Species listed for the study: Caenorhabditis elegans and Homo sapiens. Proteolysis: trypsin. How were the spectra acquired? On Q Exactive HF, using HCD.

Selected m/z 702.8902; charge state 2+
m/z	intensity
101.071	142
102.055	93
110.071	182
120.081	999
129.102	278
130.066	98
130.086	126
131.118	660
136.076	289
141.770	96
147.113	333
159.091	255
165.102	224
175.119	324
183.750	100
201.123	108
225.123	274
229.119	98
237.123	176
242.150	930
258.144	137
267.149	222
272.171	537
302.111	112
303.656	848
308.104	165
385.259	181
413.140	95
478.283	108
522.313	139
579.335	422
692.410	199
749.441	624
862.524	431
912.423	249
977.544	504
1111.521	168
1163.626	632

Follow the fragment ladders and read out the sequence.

In neutral form, the 2+ precursor at m/z 702.8902 has a mass of 1403.766 Da.

y series read C-terminus first; origin at water plus a proton (19.018):
y1 175.119: +156.101 = R
y2 272.171: +97.052 = P
y3 385.259: +113.088 = L/I
y4 522.313: +137.054 = H
y5 579.335: +57.022 = G
y6 692.410: +113.075 = L/I
y7 749.441: +57.031 = G
y8 862.524: +113.083 = L/I
y9 977.544: +115.020 = D
y10 1163.626: +186.082 = W
Delta (MH+ - last y): 241.15 = a mass that would fit L/I + Q

Sequence with mass gaps: (241.15 Da)WDLGLGHLPR. Leu and Ile weigh the same, so both are written L.

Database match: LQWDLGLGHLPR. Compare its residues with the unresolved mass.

The gap of 241.15 is LQ, calculated 241.143.
Calculated mass 1403.767 Da; observed 1403.766 Da.

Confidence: very strong, 99%
Peak identities: 242.150 -> b2, 1163.626 -> y10, 749.441 -> y7, 272.171 -> y2, 977.544 -> y9, 862.524 -> y8, 579.335 -> y5, 175.119 -> y1, 225.123 -> b2-17, 159.091 -> W immonium, 692.410 -> y6, 110.071 -> H immonium, 385.259 -> y3, 101.071 -> Q immonium, 522.313 -> y4, 302.111 -> int. WD, 201.123 -> int. DL-28, 229.119 -> int. DL